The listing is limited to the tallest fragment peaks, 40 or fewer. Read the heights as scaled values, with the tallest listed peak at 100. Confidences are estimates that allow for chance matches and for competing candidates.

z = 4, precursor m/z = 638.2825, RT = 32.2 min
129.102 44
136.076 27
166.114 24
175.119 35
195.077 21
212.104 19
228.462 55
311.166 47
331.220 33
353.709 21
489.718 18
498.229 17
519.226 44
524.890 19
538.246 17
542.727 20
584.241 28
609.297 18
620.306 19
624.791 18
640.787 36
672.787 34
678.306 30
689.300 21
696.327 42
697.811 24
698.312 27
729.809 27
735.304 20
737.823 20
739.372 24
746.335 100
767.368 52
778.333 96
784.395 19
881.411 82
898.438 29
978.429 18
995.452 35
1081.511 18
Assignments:
Y immonium 136.076
y2(2+) 166.114
y1 175.119
internal NP 212.104
y2 331.220
b9-NH3(2+) 489.718
b9(2+) 498.229
y12(3+) 519.226
b10-NH3(2+) 538.246
y8(2+) 542.727
b5 609.297
y10-CH4SO(2+) 640.787
y10(2+) 672.787
y5 678.306
b6 696.327
y11-CH4SO(2+) 697.811
y11-CH4SO(2+) iso1 698.312
y11(2+) 729.809
a7 739.372
y12-CH4SO(2+) 746.335
b7 767.368
y12(2+) 778.333
b8 881.411
b9-NH3 978.429
b9 995.452
Peptide matches:
1) YRTTSSANNPNLM(+15.99)YQDECDRR, high
Modified residues: oxidation on M13; Formula: C102H160N34O39S2; Monoisotopic mass: 2549.1023 Da; Precursor mass error: -0.6 ppm; Share of listed intensity explained: 69%; Cleavages seen: 11 of 20; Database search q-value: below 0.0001; Taxon: Homo sapiens; Measured neutral mass: 2549.101 Da; Order not shown by the fragments: Y1-S5, L12-M13, Y14-D16, E17-D19

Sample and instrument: Organism of origin: Homo sapiens. The sample: strain: HEK-293T; material: nuclear extract; extract: mNeonGreen-Trap immunoprecipitation. Protease for the digest: trypsin. The instrument was Orbitrap Exploris 480, and the fragmentation method was HCD.